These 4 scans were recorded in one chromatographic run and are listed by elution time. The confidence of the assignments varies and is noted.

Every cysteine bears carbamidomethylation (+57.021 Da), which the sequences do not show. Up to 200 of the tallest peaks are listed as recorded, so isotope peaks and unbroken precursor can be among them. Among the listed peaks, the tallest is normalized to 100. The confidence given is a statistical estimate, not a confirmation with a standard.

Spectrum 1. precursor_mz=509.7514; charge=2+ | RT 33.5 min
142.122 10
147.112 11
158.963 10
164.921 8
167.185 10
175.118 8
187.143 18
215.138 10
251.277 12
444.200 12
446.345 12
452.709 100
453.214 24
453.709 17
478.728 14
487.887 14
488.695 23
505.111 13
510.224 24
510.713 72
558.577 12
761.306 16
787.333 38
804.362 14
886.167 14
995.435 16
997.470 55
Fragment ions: no ion series assigned
Match: no reliable match
Observed mass: 1017.488 Da

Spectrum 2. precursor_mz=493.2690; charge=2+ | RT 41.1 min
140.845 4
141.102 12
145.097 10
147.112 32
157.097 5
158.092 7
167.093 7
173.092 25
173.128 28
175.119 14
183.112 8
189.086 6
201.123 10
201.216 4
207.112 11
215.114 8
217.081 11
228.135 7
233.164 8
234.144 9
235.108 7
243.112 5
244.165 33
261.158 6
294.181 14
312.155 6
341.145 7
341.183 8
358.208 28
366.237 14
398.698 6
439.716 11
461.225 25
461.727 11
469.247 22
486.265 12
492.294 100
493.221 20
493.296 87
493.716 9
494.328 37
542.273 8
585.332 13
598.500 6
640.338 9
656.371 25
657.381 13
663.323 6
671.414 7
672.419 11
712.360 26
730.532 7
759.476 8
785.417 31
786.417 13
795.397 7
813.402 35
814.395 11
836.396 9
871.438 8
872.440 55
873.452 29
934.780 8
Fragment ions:
m/z 244.165: y2
m/z 147.112: y1
m/z 358.208: y3
m/z 656.371: y6
m/z 486.265: y4
m/z 217.081: b2
m/z 341.183: y3-17
m/z 312.155: b3-18
m/z 189.086: a2
Match: SELIGQNPK, very likely, 90%
Matched intensity: 15%; Taxon: Leptospira interrogans; Observed mass: 984.523 Da; Stretches of unproven order: S1-E2, I4-G5

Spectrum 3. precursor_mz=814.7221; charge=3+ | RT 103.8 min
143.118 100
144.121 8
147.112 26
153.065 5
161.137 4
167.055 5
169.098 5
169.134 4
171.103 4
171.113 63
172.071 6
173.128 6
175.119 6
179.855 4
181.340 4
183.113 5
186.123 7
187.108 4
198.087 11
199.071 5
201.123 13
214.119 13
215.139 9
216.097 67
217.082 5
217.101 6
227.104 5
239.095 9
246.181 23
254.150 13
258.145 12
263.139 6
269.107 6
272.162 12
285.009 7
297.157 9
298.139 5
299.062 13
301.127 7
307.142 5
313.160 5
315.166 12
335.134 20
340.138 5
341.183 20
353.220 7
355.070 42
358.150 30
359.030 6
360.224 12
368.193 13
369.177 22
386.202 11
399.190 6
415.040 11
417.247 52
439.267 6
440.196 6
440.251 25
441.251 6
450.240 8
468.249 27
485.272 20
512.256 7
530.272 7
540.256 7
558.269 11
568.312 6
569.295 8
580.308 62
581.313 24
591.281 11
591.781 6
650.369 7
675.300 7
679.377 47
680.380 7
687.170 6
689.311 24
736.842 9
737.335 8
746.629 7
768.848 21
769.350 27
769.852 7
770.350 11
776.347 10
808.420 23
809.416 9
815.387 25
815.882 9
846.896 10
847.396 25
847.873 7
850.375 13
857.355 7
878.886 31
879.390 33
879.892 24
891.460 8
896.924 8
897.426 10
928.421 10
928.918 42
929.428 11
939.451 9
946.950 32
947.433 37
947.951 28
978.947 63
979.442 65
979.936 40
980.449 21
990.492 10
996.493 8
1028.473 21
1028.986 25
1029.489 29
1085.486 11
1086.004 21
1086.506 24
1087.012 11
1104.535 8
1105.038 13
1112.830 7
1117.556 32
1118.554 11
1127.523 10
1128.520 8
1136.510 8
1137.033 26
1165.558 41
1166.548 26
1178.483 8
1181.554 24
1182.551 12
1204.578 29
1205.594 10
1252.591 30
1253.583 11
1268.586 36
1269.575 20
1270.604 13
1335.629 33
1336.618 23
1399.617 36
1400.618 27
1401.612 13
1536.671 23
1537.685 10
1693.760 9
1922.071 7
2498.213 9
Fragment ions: no ion series assigned
Match: unassigned
Observed mass: 2441.144 Da

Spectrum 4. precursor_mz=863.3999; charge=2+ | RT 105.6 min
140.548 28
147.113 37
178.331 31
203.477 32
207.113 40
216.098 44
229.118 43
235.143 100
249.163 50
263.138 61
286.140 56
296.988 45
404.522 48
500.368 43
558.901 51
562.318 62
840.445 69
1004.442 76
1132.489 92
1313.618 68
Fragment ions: no ion series assigned
Match: none found
Observed mass: 1724.785 Da

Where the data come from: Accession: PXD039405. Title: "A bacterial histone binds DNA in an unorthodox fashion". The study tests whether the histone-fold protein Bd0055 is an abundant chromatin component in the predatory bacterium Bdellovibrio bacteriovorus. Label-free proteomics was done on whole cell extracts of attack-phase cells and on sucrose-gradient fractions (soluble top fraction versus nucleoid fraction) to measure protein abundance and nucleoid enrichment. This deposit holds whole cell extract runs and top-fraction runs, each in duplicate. Experimental condition: organism: Bdellovibrio bacteriovorus; material: cells; extract: whole cell extract; method: Q Exactive, HCD, 120 min gradient. The peptides come from proteins digested with trypsin. Fragmented using HCD.